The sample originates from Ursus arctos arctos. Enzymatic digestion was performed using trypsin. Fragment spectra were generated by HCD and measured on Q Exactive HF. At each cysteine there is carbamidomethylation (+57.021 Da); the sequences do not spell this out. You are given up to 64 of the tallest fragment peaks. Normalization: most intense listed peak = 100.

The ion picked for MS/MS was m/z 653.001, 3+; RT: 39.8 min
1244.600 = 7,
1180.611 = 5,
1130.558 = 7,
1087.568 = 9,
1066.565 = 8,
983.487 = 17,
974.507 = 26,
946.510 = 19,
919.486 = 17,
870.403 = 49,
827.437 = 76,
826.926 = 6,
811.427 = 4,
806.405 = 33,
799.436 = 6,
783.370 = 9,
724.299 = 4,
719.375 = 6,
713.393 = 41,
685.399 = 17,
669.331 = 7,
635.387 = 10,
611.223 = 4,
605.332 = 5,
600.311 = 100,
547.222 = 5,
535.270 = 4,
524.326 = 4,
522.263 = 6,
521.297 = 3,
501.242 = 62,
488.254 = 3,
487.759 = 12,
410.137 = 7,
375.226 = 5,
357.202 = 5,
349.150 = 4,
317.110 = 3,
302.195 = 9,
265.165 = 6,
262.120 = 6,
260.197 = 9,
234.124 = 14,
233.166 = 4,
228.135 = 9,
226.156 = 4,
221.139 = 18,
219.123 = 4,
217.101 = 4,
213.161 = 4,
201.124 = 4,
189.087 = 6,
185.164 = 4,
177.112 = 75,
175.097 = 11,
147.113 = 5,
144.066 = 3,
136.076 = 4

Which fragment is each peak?
b6 (600.311) | b8 (827.437) | b5 (501.242) | y7 (870.403) | b7 (713.393) | y7-64 (806.405) | b9 (974.507) | a9 (946.510) | y8-64 (919.486) | a7 (685.399) | y8 (983.487) | internal-NF-28 (234.124) | b9(2+) (487.759) | y6 (783.370) | y2 (260.197) | internal-IN (228.135) | y9-64 (1066.565) | y9 (1130.558) | y5 (669.331) | internal-FM(ox)D (410.137) | y10 (1244.600) | y6-64 (719.375) | y4 (522.263) | internal-NF (262.120) | y1 (147.113) | y5-64 (605.332) | y3 (375.226) | b7(2+) (357.202) | internal-VI-28 (185.164) | internal-VI (213.161) | internal-SNF (349.150) | internal-LS (201.124)

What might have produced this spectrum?
RAGTDVINFLSNFM(ox)DLK
How sure: secure
Next best: -

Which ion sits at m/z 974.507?
Peak m/z 974.507 -> b9: the first 9 residues (RAGTDVINF), charge 1+.